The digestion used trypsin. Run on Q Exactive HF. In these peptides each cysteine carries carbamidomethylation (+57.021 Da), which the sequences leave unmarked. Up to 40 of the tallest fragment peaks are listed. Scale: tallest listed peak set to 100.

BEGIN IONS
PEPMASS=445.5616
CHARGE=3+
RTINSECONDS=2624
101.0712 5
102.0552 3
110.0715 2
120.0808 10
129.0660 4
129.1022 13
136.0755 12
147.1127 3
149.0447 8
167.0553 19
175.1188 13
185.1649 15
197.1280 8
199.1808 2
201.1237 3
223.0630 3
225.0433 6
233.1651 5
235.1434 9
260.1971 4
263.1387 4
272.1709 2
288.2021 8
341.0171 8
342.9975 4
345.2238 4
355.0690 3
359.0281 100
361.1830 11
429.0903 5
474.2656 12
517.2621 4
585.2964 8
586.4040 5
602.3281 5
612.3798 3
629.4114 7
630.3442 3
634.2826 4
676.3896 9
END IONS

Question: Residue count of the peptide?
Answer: The peptide has 11 residues.

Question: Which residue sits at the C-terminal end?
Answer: Arginine (R)

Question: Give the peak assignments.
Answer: y1 at 175.1188 | y3 at 361.1830 | y4 at 474.2656 | y5 at 602.3281 | b5 at 634.2826 | y5-NH3 at 585.2964 | immonium Q at 101.0712 | immonium E at 102.0552 | immonium F at 120.0808

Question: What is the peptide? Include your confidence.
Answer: DNKFEVQIGER
Conf.: 99%

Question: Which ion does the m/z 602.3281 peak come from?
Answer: m/z 602.3281: y5, the last 5 residues (QIGER), charge 1+.